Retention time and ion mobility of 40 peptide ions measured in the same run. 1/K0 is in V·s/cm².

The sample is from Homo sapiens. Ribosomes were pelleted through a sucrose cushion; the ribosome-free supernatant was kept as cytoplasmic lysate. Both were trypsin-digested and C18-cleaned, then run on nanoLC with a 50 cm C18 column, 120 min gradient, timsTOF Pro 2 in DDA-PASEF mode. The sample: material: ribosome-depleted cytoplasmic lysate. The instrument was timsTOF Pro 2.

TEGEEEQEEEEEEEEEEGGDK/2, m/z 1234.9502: 23.7 min, 1/K0 1.186
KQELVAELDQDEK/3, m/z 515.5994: 40.2 min, 1/K0 0.813
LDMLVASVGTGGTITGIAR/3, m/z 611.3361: 90.7 min, 1/K0 0.939
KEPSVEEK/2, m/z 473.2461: 9.0 min, 1/K0 0.806
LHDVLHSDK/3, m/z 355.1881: 13.2 min, 1/K0 0.701
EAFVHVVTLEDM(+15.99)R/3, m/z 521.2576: 60.8 min, 1/K0 0.783
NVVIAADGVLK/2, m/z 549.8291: 62.5 min, 1/K0 0.899
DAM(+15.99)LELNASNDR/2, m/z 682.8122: 39.7 min, 1/K0 0.944
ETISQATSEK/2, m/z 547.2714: 15.8 min, 1/K0 0.847
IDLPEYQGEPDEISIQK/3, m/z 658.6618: 75.5 min, 1/K0 0.919
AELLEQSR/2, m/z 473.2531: 25.9 min, 1/K0 0.807
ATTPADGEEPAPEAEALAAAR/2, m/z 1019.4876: 60.4 min, 1/K0 1.149
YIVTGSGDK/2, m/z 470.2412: 19.4 min, 1/K0 0.789
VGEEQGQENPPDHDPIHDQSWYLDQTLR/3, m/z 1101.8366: 69.9 min, 1/K0 1.060
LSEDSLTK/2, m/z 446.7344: 24.4 min, 1/K0 0.769
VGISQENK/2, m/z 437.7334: 13.0 min, 1/K0 0.759
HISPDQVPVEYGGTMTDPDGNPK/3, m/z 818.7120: 58.7 min, 1/K0 0.920
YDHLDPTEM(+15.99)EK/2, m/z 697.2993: 22.9 min, 1/K0 0.941
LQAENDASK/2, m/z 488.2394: 9.4 min, 1/K0 0.789
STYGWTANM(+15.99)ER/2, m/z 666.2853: 33.8 min, 1/K0 0.933
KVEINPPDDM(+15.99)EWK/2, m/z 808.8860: 47.7 min, 1/K0 1.005
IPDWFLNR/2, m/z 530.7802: 80.7 min, 1/K0 0.837
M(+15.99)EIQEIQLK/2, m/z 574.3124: 52.8 min, 1/K0 0.901
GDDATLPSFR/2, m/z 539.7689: 52.8 min, 1/K0 0.839
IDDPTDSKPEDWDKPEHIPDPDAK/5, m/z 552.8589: 51.6 min, 1/K0 0.875
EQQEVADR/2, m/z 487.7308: 9.3 min, 1/K0 0.819
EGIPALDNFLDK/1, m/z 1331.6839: 92.2 min, 1/K0 1.548
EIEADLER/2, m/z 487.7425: 32.9 min, 1/K0 0.845
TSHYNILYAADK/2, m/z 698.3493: 42.9 min, 1/K0 0.983
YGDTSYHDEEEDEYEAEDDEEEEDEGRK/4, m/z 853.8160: 33.5 min, 1/K0 0.956
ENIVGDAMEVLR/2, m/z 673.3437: 89.6 min, 1/K0 0.938
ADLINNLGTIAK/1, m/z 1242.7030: 71.4 min, 1/K0 1.546
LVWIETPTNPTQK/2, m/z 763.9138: 71.2 min, 1/K0 1.002
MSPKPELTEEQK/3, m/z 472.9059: 23.0 min, 1/K0 0.797
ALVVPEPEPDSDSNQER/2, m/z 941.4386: 53.8 min, 1/K0 1.093
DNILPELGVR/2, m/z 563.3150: 77.6 min, 1/K0 0.854
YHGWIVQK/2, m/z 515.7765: 32.6 min, 1/K0 0.847
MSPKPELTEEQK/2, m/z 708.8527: 23.0 min, 1/K0 0.965
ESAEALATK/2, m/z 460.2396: 18.1 min, 1/K0 0.774
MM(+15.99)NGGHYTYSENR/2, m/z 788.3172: 14.7 min, 1/K0 0.973